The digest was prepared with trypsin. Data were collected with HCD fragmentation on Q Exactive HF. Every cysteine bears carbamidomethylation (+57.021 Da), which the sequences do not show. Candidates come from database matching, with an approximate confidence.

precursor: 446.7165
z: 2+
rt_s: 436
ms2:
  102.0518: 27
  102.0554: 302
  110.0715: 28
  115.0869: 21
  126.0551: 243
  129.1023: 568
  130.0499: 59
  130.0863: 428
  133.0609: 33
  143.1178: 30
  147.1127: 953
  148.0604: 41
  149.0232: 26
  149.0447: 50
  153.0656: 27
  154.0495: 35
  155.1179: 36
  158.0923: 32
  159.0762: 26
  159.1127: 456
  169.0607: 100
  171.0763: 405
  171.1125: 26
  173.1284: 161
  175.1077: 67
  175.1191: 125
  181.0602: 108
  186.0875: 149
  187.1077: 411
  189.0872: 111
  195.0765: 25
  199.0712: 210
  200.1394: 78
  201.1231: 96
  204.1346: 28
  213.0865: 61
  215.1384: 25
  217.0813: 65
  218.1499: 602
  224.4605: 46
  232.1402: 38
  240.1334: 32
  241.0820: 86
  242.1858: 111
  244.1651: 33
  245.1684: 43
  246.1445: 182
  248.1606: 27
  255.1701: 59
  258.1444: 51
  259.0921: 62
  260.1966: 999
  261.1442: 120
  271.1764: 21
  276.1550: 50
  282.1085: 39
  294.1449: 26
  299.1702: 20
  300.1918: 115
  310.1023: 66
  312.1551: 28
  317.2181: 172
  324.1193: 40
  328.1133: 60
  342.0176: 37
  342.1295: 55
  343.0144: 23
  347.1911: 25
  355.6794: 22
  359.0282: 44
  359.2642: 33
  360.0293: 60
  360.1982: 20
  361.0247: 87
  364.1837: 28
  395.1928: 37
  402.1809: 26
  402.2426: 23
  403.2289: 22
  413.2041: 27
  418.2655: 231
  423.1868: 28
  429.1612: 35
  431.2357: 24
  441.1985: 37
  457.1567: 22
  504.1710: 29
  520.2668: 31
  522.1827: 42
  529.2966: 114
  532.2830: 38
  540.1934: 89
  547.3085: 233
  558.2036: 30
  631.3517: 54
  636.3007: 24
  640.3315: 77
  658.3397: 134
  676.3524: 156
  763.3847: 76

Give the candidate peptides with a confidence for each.
ESEETVAK
Posterior probability: 0.99

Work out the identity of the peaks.
147.1127: y1, 218.1499: y2, 317.2181: y3, 418.2655: y4, 547.3085: y5, 676.3524: y6, 763.3847: y7, 217.0813: b2, 129.1023: y1-H2O, 130.0863: y1-NH3, 200.1394: y2-H2O, 201.1231: y2-NH3, 300.1918: y3-NH3, 529.2966: y5-H2O, 658.3397: y6-H2O, 199.0712: b2-H2O, 328.1133: b3-H2O, 457.1567: b4-H2O, 558.2036: b5-H2O, 102.0554: a1, 189.0872: a2